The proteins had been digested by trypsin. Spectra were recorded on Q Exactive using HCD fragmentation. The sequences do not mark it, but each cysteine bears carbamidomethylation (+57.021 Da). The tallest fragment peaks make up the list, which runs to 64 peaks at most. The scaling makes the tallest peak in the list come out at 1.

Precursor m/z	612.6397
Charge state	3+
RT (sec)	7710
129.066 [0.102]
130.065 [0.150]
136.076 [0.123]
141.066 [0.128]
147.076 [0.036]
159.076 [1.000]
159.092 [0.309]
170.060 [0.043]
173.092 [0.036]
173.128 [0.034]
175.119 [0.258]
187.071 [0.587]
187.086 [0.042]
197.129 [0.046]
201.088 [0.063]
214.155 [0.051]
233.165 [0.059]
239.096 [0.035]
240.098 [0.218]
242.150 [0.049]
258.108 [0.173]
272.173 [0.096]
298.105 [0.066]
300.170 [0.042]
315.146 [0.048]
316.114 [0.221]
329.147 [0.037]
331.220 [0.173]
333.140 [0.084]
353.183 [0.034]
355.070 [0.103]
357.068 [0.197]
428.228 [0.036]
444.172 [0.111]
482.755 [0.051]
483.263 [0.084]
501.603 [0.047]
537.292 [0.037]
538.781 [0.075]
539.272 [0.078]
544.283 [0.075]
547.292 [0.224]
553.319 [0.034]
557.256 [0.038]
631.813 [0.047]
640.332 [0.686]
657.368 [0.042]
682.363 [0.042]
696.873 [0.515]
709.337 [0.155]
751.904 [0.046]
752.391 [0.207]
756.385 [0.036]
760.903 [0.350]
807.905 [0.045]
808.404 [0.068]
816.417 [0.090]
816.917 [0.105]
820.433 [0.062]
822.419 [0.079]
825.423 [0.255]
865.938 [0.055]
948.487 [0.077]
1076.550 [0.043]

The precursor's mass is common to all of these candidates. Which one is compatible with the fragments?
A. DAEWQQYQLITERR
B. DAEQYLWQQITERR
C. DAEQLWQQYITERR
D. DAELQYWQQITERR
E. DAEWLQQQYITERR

Selected: C, DAEQLWQQYITERR.

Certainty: confident
Ions assigned: {"159.076": "a_2", "640.332": "y_9²⁺", "187.071": "b_2", "696.873": "y_10²⁺", "760.903": "y_11²⁺", "159.092": "immonium W", "175.119": "y_1", "825.423": "y_12²⁺", "547.292": "y_8²⁺", "316.114": "b_3", "240.098": "internal EQ-H2O", "752.391": "y_11-NH3²⁺", "258.108": "internal EQ", "331.220": "y_2", "136.076": "immonium Y", "444.172": "b_4", "816.917": "y_12-NH3²⁺", "816.417": "y_12-H2O²⁺", "483.263": "y_7²⁺", "948.487": "y_7-NH3", "538.781": "y_8-NH3²⁺", "544.283": "y_4-NH3", "298.105": "b_3-H2O", "201.088": "internal AE", "820.433": "y_6-NH3", "214.155": "internal QL-CO", "242.150": "internal QL", "315.146": "internal WQ", "631.813": "y_9-NH3²⁺", "751.904": "y_11-H2O²⁺", "1076.550": "y_8-NH3", "657.368": "y_5-NH3", "300.170": "internal LW", "557.256": "b_5", "329.147": "internal AEQ", "428.228": "internal QLW", "173.092": "internal AE-CO"}